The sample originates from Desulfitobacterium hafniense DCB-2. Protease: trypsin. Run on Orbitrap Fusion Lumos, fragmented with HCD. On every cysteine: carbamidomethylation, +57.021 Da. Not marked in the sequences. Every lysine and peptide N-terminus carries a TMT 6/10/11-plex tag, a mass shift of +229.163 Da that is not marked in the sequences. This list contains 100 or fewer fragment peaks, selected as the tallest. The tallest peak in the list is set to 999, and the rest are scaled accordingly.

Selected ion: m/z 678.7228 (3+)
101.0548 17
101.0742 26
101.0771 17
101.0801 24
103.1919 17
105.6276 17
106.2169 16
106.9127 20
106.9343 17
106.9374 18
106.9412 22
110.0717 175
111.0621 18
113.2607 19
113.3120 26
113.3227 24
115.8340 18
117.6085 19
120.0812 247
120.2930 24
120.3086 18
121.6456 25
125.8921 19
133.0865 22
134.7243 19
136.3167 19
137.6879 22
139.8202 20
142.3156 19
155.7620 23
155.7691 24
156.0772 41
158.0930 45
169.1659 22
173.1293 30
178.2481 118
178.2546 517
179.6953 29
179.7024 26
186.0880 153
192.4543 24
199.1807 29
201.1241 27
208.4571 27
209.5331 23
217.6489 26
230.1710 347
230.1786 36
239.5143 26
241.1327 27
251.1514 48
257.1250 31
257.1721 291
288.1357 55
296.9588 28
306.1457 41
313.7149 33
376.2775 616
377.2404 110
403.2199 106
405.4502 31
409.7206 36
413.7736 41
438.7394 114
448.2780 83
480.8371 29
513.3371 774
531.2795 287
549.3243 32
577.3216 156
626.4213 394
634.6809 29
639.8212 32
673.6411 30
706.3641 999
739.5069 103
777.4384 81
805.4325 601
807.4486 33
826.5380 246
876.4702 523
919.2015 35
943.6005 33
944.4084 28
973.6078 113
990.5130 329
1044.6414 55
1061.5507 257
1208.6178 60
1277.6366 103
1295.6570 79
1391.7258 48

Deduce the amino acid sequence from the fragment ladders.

Charge 3+ and m/z 678.7228 put the neutral mass of the precursor at 2033.147 Da.

The y series is read from the C-terminus and starts from water plus a proton (19.018):
y1 376.2775: +357.2597 = K(+229.16)
y2 513.3371: +137.0596 = H
y3 626.4213: +113.0842 = L/I
y4 739.5069: +113.0856 = L/I
y5 826.5380: +87.0311 = S
y6 973.6078: +147.0698 = F
y7 1044.6414: +71.0336 = A
From the last y ion to the intact peptide (MH+): 989.51 = a gap of unknown composition

b ions read from the N-terminal end; the starting point is a proton (1.007):
b1 377.2404: +376.2331 = F with the terminal +229.16
b2 448.2780: +71.0376 = A
b3 577.3216: +129.0436 = E
b4 706.3641: +129.0425 = E
b5 805.4325: +99.0684 = V
b6 876.4702: +71.0377 = A
b7 990.5130: +114.0428 = N
b8 1061.5507: +71.0377 = A
b9 1208.6178: +147.0671 = F
b10 1295.6570: +87.0392 = S

The matched peptide reads FAEEVANAFSLLHK and has a calculated mass of 2033.135 Da. The mass differences alone cannot distinguish L from I.

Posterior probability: 99%
Annotated peaks:
m/z 706.3641: b4
m/z 513.3371: y2
m/z 376.2775: y1
m/z 805.4325: b5
m/z 876.4702: b6
m/z 626.4213: y3
m/z 230.1710: cleaved tag
m/z 990.5130: b7
m/z 257.1721: y2++
m/z 1061.5507: b8
m/z 120.0812: immonium F
m/z 826.5380: y5
m/z 110.0717: immonium H
m/z 577.3216: b3
m/z 186.0880: internal-AN
m/z 973.6078: y6
m/z 377.2404: b1
m/z 1277.6366: b10-H2O
m/z 739.5069: y4
m/z 448.2780: b2
m/z 777.4384: a5
m/z 1295.6570: b10
m/z 1208.6178: b9
m/z 288.1357: internal-AFS-H2O
m/z 1044.6414: y7
m/z 251.1514: internal-LH
m/z 158.0930: internal-AN-CO
m/z 306.1457: internal-AFS
m/z 413.7736: y5++
m/z 313.7149: y3++
m/z 549.3243: a3
m/z 257.1250: internal-ANA
m/z 173.1293: internal-SL-CO
m/z 201.1241: internal-SL